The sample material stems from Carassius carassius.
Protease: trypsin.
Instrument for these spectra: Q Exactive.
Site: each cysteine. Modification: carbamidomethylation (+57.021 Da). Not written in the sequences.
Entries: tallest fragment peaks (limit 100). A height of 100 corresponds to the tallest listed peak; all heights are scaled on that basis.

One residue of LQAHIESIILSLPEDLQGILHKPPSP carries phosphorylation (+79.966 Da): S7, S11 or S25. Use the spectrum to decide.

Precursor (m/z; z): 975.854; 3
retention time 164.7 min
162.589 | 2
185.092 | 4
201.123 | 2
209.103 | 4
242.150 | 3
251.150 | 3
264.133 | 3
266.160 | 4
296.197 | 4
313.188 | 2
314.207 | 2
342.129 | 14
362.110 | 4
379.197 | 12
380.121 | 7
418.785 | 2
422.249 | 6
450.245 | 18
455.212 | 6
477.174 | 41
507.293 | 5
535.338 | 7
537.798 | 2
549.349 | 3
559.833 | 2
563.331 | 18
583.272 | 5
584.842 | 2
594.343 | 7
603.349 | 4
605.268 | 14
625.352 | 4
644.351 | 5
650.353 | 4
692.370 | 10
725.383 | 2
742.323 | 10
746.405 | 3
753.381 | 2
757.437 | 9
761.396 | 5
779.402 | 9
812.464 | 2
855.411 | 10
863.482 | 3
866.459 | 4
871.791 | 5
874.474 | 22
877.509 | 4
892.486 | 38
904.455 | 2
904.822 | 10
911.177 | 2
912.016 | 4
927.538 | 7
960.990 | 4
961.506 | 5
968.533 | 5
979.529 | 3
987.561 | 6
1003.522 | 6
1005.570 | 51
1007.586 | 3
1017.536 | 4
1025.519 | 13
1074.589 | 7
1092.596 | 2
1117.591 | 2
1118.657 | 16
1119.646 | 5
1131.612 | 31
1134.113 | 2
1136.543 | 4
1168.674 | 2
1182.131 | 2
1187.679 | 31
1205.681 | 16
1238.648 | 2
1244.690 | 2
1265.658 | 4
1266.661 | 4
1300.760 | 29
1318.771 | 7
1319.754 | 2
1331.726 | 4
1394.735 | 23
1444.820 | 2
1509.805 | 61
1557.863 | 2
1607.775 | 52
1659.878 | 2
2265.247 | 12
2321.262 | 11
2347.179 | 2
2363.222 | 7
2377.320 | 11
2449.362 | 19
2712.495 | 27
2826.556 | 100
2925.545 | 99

The modified residue is S25: LQAHIESIILSLPEDLQGILHKPPS[+79.9663]P. The assignment to S25 agrees with y4 at 477.174, y14 at 1607.775 and b22 at 2449.362, while the assignment to S11 does not. The site that agrees with y4 at 477.174, b9 at 1005.570 and y14 at 1607.775 is S25 and not S7.

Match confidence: secure, 99%
Fragment assignments: y2-H3PO4 at 185.09 | int SI at 201.12 | int AH at 209.10 | b2 at 242.15 | int HI at 251.15 | int HK at 266.16 | int SII-H2O at 296.20 | b3 at 313.19 | int SII at 314.21 | int PED at 342.13 | y3-H2O at 362.11 | y4-H3PO4 at 379.20 | y3 at 380.12 | a4 at 422.25 | b4 at 450.25 | int LPED at 455.21 | y4 at 477.17 | y5-H3PO4 at 507.29 | a5 at 535.34 | b10^2 at 559.83 | b5 at 563.33 | int PEDLQ at 583.27 | y11-H3PO4^2 at 584.84 | b11-H2O^2 at 594.34 | b11^2 at 603.35 | y5 at 605.27 | y6-H3PO4 at 644.35 | b6 at 692.37 | y6 at 742.32 | y7-H3PO4 at 757.44 | b7-H2O at 761.40 | b7 at 779.40 | y7 at 855.41 | y23^3 at 871.79 | b8-H2O at 874.47 | b8 at 892.49 | y16^2 at 904.46 | y17-H3PO4^2 at 912.02 | y9-H3PO4 at 927.54 | y17^2 at 960.99 | y18-H3PO4^2 at 968.53 | b18^2 at 979.53 | b9-H2O at 987.56 | b9 at 1005.57 | y18^2 at 1017.54 | y9 at 1025.52 | y20^2 at 1117.59 | b10 at 1118.66 | y10-NH3 at 1136.54 | y11-H3PO4 at 1168.67 | y21^2 at 1182.13 | b11-H2O at 1187.68 | b11 at 1205.68 | y22^2 at 1238.65 | y11 at 1266.66 | b12-H2O at 1300.76 | b12 at 1318.77 | y14-H3PO4 at 1509.81 | y14 at 1607.78 | b15 at 1659.88 | y21-H3PO4 at 2265.25 | b21 at 2321.26 | y21 at 2363.22 | b22 at 2449.36 | b25-H3PO4 at 2712.50 | parent at 2925.55